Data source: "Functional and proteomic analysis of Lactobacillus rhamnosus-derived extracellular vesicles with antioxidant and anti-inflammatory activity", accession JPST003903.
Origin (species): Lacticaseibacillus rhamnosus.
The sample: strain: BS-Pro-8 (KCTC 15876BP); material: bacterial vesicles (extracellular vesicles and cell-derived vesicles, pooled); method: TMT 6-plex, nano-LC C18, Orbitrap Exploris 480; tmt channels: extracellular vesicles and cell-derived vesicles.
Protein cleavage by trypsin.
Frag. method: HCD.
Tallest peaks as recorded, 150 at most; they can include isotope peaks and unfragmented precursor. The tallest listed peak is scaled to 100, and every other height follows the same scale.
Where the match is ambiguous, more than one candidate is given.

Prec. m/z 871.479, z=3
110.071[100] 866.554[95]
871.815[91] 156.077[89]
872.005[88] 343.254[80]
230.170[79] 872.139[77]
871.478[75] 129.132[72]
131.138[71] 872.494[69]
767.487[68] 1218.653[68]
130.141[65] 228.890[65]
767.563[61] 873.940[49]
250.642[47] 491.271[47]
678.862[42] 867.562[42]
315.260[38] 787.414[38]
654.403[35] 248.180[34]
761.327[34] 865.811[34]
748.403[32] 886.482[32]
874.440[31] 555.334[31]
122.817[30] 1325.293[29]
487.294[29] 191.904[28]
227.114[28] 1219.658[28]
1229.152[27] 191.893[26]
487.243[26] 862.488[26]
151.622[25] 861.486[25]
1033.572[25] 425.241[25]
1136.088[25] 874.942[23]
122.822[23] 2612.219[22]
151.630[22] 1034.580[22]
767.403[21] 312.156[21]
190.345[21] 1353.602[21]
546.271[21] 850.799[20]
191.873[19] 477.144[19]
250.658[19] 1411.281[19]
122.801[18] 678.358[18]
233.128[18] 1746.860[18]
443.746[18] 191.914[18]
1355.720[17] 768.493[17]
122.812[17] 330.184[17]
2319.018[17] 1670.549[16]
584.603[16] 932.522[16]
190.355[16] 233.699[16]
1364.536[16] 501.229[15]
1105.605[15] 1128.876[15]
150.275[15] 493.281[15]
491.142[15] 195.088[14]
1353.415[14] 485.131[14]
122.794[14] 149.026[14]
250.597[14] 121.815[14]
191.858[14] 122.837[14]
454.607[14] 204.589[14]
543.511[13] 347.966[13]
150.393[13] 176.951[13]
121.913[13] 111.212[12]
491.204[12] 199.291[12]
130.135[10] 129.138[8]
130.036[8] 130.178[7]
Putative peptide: [TMT6plex]-IPDVLVPYMHGQTAIK[TMT6plex]QED - almost certain
Modified residues: a TMT 6/10/11-plex tag on the N-terminus and a TMT 6/10/11-plex tag on K16
Calculated mass: 2611.4086 Da
Bond coverage: 11 of 18
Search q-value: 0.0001
Species: Lacticaseibacillus rhamnosus
Order not shown by the fragments: P2-D3, P7-M9, G11-Q12, K16-D19
Peak identities:
748.403 → y4
861.486 → y5
932.522 → y6
1033.572 → y7
1218.653 → y9
1355.720 → y10
678.358 → y10++
1746.860 → y13
873.940 → y13++
343.254 → b1
555.334 → b3
654.403 → b4
767.487 → b5
866.554 → b6
315.260 → a1
871.478 → precursor+++
312.156 → int(PDV)
425.241 → int(PDVL)
110.071 → imm H
230.170 → cleaved tag
129.132 → reporter ion
129.138 → reporter ion
130.135 → reporter ion
130.141 → reporter ion
131.138 → reporter ion
768.493 → b5 13C
862.488 → y5 13C
867.562 → b6 13C
871.815 → precursor+++ 13C
874.440 → y13++ 13C
874.942 → y13++ 13C2
1034.580 → y7 13C
1219.658 → y9 13C